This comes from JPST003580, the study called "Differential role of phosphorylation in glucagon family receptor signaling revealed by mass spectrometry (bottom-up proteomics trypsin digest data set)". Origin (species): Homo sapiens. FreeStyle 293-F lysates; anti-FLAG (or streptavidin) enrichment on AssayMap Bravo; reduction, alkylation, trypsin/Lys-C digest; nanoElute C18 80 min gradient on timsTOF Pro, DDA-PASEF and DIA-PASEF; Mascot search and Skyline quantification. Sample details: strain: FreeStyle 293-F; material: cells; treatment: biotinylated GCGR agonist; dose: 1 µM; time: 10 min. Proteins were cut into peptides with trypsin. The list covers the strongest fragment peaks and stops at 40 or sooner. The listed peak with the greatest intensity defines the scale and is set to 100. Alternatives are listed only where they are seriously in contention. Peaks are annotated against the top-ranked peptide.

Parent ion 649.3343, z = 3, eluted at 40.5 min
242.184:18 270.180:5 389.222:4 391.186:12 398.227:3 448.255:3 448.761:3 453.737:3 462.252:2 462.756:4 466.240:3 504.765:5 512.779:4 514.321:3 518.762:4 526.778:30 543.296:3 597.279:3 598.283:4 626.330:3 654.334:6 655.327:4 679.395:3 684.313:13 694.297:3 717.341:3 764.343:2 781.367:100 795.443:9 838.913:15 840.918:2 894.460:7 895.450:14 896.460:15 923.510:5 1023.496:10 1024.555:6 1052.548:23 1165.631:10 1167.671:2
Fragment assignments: 466.240 -> y3 +YQR; 597.279 -> y4 +M; 684.313 -> y5 +S; 781.367 -> y6 +P; 391.186 -> y6^2+; 894.460 -> y7 +L; 1023.496 -> y8 +E; 717.341 -> y12^2+; 838.913 -> y14^2+ +SR; 895.450 -> y15^2+ +L; 270.180 -> b2 +[Carbamidomethyl]-VL; 795.443 -> b7; 398.227 -> b7^2+; 923.510 -> b8 +Q; 462.252 -> b8^2+; 1052.548 -> b9 +E; 526.778 -> b9^2+; 1165.631 -> b10 +L; 764.343 -> y6-NH3; 389.222 -> b7-H2O^2+; 453.737 -> b8-NH3^2+; 242.184 -> a2; 1024.555 -> a9
Rank 1: [Carbamidomethyl]-VLSRPNAQELPSMYQR (0.80)